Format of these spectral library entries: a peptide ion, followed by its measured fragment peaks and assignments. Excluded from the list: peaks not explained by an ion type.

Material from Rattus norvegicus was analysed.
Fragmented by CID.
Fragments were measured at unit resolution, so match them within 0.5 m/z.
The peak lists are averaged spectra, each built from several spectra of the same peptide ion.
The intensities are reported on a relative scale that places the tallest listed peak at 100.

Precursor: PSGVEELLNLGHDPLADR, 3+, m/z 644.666
[313.20, 7] a4;
[341.20, 7] b4;
[412.40, 6] y7^2;
[497.30, 6] y9^2;
[554.60, 12] y10^2;
[571.40, 64] y5;
[572.40, 13] y5+i;
[599.40, 6] b6;
[611.00, 18] y11^2;
[624.10, 7] b12^2;
[667.70, 14] y12^2;
[681.50, 35] b13^2;
[686.40, 18] y6;
[687.50, 7] y6+i;
[712.30, 6] b7;
[723.10, 8] y13-H2O^2;
[732.10, 22] y13^2;
[787.50, 12] y14-H2O^2;
[796.60, 68] y14^2;
[823.40, 10] y7;
[846.20, 12] y15^2;
[874.70, 100] y16^2;
[879.70, 15] b17^2;
[880.50, 22] y8;
[881.50, 6] y8+i;
[918.20, 92] y17^2
Confidence in the match: confident

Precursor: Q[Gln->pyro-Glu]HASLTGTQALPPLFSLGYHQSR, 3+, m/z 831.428
[502.20, 7] b5-H2O;
[603.30, 12] b6-H2O;
[701.60, 100] y12^2;
[747.40, 10] y6;
[758.10, 12] y13^2;
[793.60, 11] y14^2;
[907.40, 6] b9;
[936.70, 18] y17^2;
[947.50, 5] y8;
[978.30, 21] b10;
[979.30, 8] b10+i;
[987.30, 24] y18^2;
[1073.40, 7] b11-H2O;
[1091.40, 32] b11;
[1092.40, 16] b11+i;
[1122.80, 6] y21^2;
[1401.60, 16] y12;
[1402.70, 12] y12+i
Confidence in the match: confident

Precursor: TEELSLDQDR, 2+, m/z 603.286
[203.10, 7] a2;
[231.20, 24] b2;
[290.30, 6] y2;
[342.10, 6] b3-H2O;
[360.10, 22] b3;
[418.40, 15] y3;
[455.20, 14] b4-H2O;
[473.10, 38] b4;
[532.30, 8] a5;
[533.30, 53] y4;
[534.30, 12] y4+i;
[542.20, 11] b5-H2O;
[560.30, 11] b5;
[594.10, 64] precursor-H2O^2;
[646.40, 42] y5;
[647.30, 6] y5+i;
[655.30, 14] b6-H2O;
[673.50, 12] b6;
[733.30, 100] y6;
[734.40, 21] y6+i;
[788.50, 8] b7;
[846.40, 43] y7;
[847.60, 7] y7+i;
[975.50, 67] y8;
[976.50, 19] y8+i
Confidence in the match: confident